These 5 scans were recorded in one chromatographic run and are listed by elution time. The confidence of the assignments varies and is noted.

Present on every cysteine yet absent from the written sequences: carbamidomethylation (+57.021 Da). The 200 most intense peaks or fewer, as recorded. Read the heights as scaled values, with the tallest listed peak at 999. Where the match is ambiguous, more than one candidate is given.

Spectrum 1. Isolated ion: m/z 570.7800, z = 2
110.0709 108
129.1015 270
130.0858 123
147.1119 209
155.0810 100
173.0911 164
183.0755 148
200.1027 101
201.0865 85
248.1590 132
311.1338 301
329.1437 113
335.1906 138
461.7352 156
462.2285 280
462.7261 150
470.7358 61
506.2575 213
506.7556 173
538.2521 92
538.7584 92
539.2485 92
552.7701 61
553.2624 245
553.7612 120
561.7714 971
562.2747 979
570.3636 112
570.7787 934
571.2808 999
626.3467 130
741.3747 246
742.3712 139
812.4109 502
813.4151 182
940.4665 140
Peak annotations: 129.1015 (y1-H2O) | 130.0858 (y1-NH3) | 147.1119 (y1) | 173.0911 (a2) | 183.0755 (b2-H2O) | 200.1027 (AQ internal) | 201.0865 (b2) | 248.1590 (y2) | 311.1338 (b3-H2O) | 329.1437 (b3) | 335.1906 (y3) | 461.7352 (y8-H2O²⁺) | 462.2285 (y8-NH3²⁺) | 462.7261 (y8-NH3²⁺ 13C) | 470.7358 (y8²⁺) | 506.2575 (y9²⁺) | 506.7556 (y9²⁺ 13C) | 561.7714 (precursor-H2O²⁺) | 562.2747 (precursor-H2O²⁺ 13C) | 570.7787 (precursor²⁺) | 571.2808 (precursor²⁺ 13C) | 626.3467 (y5) | 741.3747 (y6) | 742.3712 (y6 13C) | 812.4109 (y7) | 813.4151 (y7 13C) | 940.4665 (y8)
Matches:
1. EAQADKYSTK: 0.99
Chemical formula: C48H77N13O19; Intensity explained: 89%; Bond coverage: 8 of 9; Source protein: Tropomyosin beta chain (Tpm2, P58774); Taxon: Mus musculus; Termini: one end was not made by the enzyme

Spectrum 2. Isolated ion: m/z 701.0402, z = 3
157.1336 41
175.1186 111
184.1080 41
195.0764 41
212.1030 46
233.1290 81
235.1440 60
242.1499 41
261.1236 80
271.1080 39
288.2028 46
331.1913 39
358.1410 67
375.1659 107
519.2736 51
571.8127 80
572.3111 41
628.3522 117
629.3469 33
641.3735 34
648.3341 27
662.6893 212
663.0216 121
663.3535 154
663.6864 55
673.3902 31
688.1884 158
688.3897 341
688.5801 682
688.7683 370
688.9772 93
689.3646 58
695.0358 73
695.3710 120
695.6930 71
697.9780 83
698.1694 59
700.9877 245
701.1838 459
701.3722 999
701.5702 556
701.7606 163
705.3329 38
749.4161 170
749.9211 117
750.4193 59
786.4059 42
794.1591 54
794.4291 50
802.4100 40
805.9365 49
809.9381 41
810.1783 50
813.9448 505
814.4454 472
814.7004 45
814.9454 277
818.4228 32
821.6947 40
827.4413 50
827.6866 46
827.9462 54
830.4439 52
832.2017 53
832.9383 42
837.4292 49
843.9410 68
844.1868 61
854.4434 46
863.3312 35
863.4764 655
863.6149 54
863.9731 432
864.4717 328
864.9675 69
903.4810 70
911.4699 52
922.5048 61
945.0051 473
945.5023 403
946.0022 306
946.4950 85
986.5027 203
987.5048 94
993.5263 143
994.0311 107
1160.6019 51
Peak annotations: 175.1186 (y1) | 184.1080 (a2) | 195.0764 (b2-NH3) | 212.1030 (b2) | 233.1290 (PY-CO internal) | 242.1499 (ALG internal) | 261.1236 (PY internal) | 358.1410 (b3-NH3) | 375.1659 (b3) | 519.2736 (y4) | 571.8127 (y10²⁺) | 572.3111 (y10²⁺ 13C) | 628.3522 (y11²⁺) | 641.3735 (EK[+114.0429]LR internal) | 662.6893 (y16³⁺) | 663.0216 (y16³⁺ 13C) | 663.3535 (y16³⁺ 13C2) | 663.6864 (y16³⁺ 13C3) | 695.0358 (precursor-NH3³⁺) | 695.3710 (precursor-NH3³⁺ 13C) | 705.3329 (y6) | 749.4161 (y12²⁺) | 749.9211 (y12²⁺ 13C) | 750.4193 (y12²⁺ 13C2) | 813.9448 (y13²⁺) | 814.4454 (y13²⁺ 13C) | 814.9454 (y13²⁺ 13C2) | 818.4228 (y7) | 863.4764 (y14²⁺) | 863.9731 (y14²⁺ 13C) | 864.4717 (y14²⁺ 13C2) | 864.9675 (y14²⁺ 13C3) | 945.0051 (y15²⁺) | 945.5023 (y15²⁺ 13C) | 946.0022 (y15²⁺ 13C2) | 986.5027 (y9) | 987.5048 (y9 13C) | 993.5263 (y16²⁺) | 994.0311 (y16²⁺ 13C)
Matches:
1. NPYVEK[+114.0429]LRPALGECLAR with an M+1 precursor: 0.99
Chemical formula: C91H150N28O27S; Intensity explained: 52%; Bond coverage: 12 of 16; Source protein: Ryanodine receptor 1 (Ryr1, E9PZQ0); Taxon: Mus musculus

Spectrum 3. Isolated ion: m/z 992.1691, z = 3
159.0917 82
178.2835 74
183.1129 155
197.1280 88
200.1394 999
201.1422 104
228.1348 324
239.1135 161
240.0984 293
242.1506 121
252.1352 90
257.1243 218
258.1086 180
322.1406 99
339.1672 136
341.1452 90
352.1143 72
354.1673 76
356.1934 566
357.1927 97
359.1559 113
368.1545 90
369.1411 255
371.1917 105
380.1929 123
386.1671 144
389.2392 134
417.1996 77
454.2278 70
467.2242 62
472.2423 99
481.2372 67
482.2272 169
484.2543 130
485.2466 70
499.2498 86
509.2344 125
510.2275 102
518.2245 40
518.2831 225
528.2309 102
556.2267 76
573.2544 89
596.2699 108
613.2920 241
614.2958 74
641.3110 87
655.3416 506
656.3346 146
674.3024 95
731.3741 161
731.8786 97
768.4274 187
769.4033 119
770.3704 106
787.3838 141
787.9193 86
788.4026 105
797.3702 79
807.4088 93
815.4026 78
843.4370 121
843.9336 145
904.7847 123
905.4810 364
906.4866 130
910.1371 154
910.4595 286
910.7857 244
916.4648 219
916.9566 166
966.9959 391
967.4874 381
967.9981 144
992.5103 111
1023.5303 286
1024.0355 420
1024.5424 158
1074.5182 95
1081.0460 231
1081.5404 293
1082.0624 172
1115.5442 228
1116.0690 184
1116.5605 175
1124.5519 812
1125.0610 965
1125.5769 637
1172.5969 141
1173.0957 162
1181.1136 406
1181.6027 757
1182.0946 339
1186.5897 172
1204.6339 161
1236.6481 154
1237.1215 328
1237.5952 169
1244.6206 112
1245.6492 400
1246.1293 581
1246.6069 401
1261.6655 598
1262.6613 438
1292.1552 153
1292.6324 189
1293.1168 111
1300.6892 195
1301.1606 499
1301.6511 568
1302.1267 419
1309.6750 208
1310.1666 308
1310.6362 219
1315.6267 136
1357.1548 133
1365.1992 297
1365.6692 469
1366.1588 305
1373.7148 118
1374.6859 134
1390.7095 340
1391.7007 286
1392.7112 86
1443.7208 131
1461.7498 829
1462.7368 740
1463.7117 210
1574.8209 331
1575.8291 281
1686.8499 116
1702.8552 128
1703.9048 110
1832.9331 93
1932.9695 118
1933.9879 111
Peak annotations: 200.1394 (a2) | 201.1422 (a2 13C) | 228.1348 (b2) | 240.0984 (QE-H2O internal) | 242.1506 (LQ internal) | 257.1243 (QQ internal) | 258.1086 (QE internal) | 339.1672 (b3-NH3) | 341.1452 (TEQ-H2O internal) | 356.1934 (b3) | 359.1559 (TEQ internal) | 368.1545 (QQE-H2O internal) | 371.1917 (QEI internal) | 380.1929 (IHE internal) | 386.1671 (QQE internal) | 389.2392 (y3) | 417.1996 (SDLT internal) | 467.2242 (b4-NH3) | 472.2423 (LTEQ internal) | 484.2543 (b4) | 499.2498 (LQQE internal) | 509.2344 (HELE internal) | 518.2831 (y4) | 596.2699 (b5-NH3) | 613.2920 (b5) | 614.2958 (b5 13C) | 655.3416 (y5) | 731.3741 (y12²⁺) | 731.8786 (y12²⁺ 13C) | 768.4274 (y6) | 787.9193 (y13²⁺) | 843.4370 (y14-NH3²⁺) | 843.9336 (y14-NH3²⁺ 13C) | 905.4810 (y7) | 906.4866 (y7 13C) | 916.4648 (y15²⁺) | 966.9959 (y16²⁺) | 1023.5303 (y17²⁺) | 1024.0355 (y17²⁺ 13C) | 1024.5424 (y17²⁺ 13C2) | 1081.0460 (y18²⁺) | 1081.5404 (y18²⁺ 13C) | 1115.5442 (y19-H2O²⁺) | 1116.0690 (y19-NH3²⁺) | 1124.5519 (y19²⁺) | 1125.0610 (y19²⁺ 13C) | 1172.5969 (y20-NH3²⁺) | 1173.0957 (y20-NH3²⁺ 13C) | 1181.1136 (y20²⁺) | 1204.6339 (y9) | 1237.1215 (y21-NH3²⁺) | 1244.6206 (y10-NH3) | 1245.6492 (y21²⁺) | 1261.6655 (y10) | 1262.6613 (y10 13C) | 1293.1168 (b22²⁺) | 1301.1606 (y22-NH3²⁺) | 1301.6511 (y22-NH3²⁺ 13C) | 1309.6750 (y22²⁺) | 1310.1666 (y22²⁺ 13C) | 1365.1992 (y23-NH3²⁺) | 1390.7095 (y11) | 1443.7208 (y12-H2O) | 1461.7498 (y12) | 1574.8209 (y13) | 1575.8291 (y13 13C) | 1702.8552 (y14) | 1932.9695 (y16) | 1933.9879 (y16 13C)
Matches:
1. NLQQEISDLTEQIAEGGK[+114.0429]HIHELEK with an M+1 precursor: 0.99
Chemical formula: C126H205N37O46; Intensity explained: 59%; Bond coverage: 20 of 24

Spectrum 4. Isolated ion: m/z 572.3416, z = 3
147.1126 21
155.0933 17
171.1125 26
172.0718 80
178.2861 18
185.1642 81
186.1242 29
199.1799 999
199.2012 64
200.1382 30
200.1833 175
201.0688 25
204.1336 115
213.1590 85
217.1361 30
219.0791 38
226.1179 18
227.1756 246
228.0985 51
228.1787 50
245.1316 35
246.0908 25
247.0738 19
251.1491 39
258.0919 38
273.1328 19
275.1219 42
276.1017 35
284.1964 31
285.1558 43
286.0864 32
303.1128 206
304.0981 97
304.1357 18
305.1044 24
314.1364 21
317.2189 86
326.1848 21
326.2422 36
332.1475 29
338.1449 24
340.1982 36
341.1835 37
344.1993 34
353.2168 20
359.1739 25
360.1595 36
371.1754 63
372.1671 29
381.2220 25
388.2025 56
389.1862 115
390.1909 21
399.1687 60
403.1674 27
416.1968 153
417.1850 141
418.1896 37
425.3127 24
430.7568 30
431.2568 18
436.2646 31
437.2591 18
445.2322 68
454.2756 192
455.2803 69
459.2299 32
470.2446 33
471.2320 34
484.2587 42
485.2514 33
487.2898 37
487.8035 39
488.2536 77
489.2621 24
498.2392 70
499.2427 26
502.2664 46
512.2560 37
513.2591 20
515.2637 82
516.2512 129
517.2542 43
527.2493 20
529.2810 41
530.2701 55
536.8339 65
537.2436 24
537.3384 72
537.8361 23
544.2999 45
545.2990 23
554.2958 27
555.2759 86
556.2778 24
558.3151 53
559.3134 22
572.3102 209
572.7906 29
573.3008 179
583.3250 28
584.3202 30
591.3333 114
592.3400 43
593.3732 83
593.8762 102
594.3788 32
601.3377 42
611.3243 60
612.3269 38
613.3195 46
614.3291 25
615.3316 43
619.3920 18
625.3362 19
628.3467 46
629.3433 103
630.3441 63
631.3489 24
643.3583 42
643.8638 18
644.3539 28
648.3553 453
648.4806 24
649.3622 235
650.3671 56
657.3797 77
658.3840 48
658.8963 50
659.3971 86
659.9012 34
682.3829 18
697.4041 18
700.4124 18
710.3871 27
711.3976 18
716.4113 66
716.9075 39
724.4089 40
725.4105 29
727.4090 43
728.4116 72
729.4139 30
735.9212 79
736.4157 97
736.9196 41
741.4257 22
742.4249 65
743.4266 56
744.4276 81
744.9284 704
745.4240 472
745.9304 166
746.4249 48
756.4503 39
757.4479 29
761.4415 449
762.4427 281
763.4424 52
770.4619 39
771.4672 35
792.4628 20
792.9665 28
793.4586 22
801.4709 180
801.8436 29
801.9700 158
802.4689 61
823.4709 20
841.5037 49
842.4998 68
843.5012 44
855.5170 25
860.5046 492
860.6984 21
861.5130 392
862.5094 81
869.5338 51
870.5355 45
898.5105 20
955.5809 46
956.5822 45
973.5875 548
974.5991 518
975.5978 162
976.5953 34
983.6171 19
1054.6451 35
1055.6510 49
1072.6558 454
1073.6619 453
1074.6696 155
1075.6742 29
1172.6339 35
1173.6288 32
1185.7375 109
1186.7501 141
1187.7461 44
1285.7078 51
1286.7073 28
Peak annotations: 147.1126 (y1) | 171.1125 (LG internal) | 185.1642 (IV-CO internal) | 186.1242 (y2-H2O) | 199.1799 (a2) | 200.1833 (a2 13C) | 204.1336 (y2) | 213.1590 (IV internal) | 217.1361 (MI-CO internal) | 219.0791 (S[+27.9949]M-CO internal) | 227.1756 (b2) | 228.1787 (b2 13C) | 245.1316 (MI internal) | 247.0738 (S[+27.9949]M internal) | 251.1491 (HL internal) | 284.1964 (b3) | 286.0864 (GS[+27.9949]M-H2O internal) | 304.0981 (GS[+27.9949]M internal) | 305.1044 (GS[+27.9949]M internal 13C) | 317.2189 (y3) | 326.2422 (IVI internal) | 332.1475 (GHH internal) | 344.1993 (MIV internal) | 360.1595 (S[+27.9949]MI internal) | 381.2220 (y7²⁺) | 425.3127 (IVIV internal) | 430.7568 (y8²⁺) | 431.2568 (y8²⁺ 13C) | 436.2646 (y4-H2O) | 445.2322 (LGHH internal) | 454.2756 (y4) | 455.2803 (y4 13C) | 459.2299 (S[+27.9949]MIV internal) | 502.2664 (a5) | 512.2560 (b5-H2O) | 513.2591 (b5-H2O 13C) | 530.2701 (b5) | 536.8339 (y10²⁺) | 537.3384 (y10²⁺ 13C) | 537.8361 (y10²⁺ 13C2) | 591.3333 (y5) | 592.3400 (y5 13C) | 593.3732 (y11²⁺) | 593.8762 (y11²⁺ 13C) | 594.3788 (y11²⁺ 13C2) | 625.3362 (b6-H2O) | 643.3583 (b6) | 648.3553 (y6) | 649.3622 (y6 13C) | 650.3671 (y6 13C2) | 658.8963 (y12²⁺) | 716.4113 (y13²⁺) | 716.9075 (y13²⁺ 13C) | 724.4089 (b7-H2O) | 725.4105 (b7-H2O 13C) | 735.9212 (y14-H2O²⁺) | 736.4157 (y14-NH3²⁺) | 736.9196 (y14-NH3²⁺ 13C) | 742.4249 (b7) | 743.4266 (b7 13C) | 744.4276 (y7-NH3) | 744.9284 (y14²⁺) | 745.4240 (y14²⁺ 13C) | 745.9304 (y14²⁺ 13C2) | 756.4503 (b14²⁺) | 761.4415 (y7) | 762.4427 (y7 13C) | 763.4424 (y7 13C2) | 792.4628 (y15-H2O²⁺) | 792.9665 (y15-H2O²⁺ 13C) | 801.4709 (y15²⁺) | 801.9700 (y15²⁺ 13C) | 802.4689 (y15²⁺ 13C2) | 860.5046 (y8) | 861.5130 (y8 13C) | 862.5094 (y8 13C2) | 973.5875 (y9) | 974.5991 (y9 13C) | 975.5978 (y9 13C2) | 976.5953 (y9 13C3) | 1055.6510 (y10-NH3) | 1072.6558 (y10) | 1073.6619 (y10 13C) | 1074.6696 (y10 13C2) | 1075.6742 (y10 13C3) | 1185.7375 (y11) | 1186.7501 (y11 13C) | 1187.7461 (y11 13C2)
Matches:
1. LLGS[+27.9949]MIVIVLGHHLGK: 0.90
Chemical formula: C79H135N21O19S; Intensity explained: 69%; Bond coverage: 15 of 15; Source protein: Beta-globin (Hbbt1, A8DUK7); Taxon: Mus musculus

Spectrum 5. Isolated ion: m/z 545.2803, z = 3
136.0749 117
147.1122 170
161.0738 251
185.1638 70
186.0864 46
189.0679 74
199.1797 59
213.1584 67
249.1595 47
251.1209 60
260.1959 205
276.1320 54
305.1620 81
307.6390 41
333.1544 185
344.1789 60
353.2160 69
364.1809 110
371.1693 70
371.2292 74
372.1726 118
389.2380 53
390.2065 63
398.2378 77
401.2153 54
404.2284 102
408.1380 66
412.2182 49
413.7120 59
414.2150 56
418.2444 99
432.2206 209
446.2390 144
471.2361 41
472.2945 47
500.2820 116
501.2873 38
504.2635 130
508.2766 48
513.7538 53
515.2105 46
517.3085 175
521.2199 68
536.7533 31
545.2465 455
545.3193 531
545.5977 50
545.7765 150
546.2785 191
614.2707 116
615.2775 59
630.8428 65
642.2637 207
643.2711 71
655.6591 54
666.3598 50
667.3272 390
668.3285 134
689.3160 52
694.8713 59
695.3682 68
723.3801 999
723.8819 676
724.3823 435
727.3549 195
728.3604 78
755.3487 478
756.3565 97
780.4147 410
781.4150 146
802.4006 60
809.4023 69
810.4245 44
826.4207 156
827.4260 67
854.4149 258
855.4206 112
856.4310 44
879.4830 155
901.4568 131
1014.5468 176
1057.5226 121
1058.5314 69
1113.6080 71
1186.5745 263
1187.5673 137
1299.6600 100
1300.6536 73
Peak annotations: nothing assigned
Matches: unidentified

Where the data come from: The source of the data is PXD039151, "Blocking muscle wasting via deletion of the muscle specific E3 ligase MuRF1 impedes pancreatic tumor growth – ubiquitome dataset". The sample was obtained from Mus musculus. The sample: material: tibialis anterior muscle (pooled); extract: diGly (K-ε-GG) ubiquitin remnant peptide enrichment. The digest was prepared with trypsin. Setup: Orbitrap Fusion Lumos, HCD.